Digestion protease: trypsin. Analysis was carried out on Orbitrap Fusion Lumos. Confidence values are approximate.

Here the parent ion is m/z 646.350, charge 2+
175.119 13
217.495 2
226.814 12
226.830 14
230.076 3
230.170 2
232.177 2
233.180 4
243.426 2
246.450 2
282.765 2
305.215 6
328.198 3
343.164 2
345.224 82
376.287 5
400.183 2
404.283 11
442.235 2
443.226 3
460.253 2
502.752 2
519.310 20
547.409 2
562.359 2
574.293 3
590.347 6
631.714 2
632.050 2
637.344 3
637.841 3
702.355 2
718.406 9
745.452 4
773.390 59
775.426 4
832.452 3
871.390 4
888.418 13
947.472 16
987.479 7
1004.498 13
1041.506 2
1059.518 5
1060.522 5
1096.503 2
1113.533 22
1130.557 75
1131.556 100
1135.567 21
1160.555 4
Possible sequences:
* (tmtpro)-VDAQGGDGIR (prob. 0.99)
Mods: a TMTpro tag on the N-terminus
Explained intensity: 50%
Bond coverage: 9 of 9
Precursor neutral mass: 1290.685 Da
Order not shown by the fragments: none
Labelled peaks:
175.119 13 y1
217.495 2 none
226.814 12 none
226.830 14 none
230.076 3 int(GGD)
230.170 2 none
232.177 2 none
233.180 4 none
243.426 2 none
246.450 2 none
282.765 2 none
305.215 6 tag ion
328.198 3 y3-NH3
343.164 2 y7-NH3²⁺
345.224 82 y3
376.287 5 a1
400.183 2 none
404.283 11 b1
442.235 2 none
443.226 3 y4-NH3
460.253 2 y4
502.752 2 none
519.310 20 b2
547.409 2 none
562.359 2 none
574.293 3 y6
590.347 6 b3
631.714 2 none
632.050 2 none
637.344 3 prec-H2O²⁺
637.841 3 prec-NH3²⁺
702.355 2 y7
718.406 9 b4
745.452 4 none
773.390 59 y8
775.426 4 b5
832.452 3 b6
871.390 4 y9-NH3
888.418 13 y9
947.472 16 b7
987.479 7 b8-NH3
1004.498 13 b8
1041.506 2 none
1059.518 5 none
1060.522 5 none
1096.503 2 none
1113.533 22 none
1130.557 75 none
1131.556 100 none
1135.567 21 none
1160.555 4 none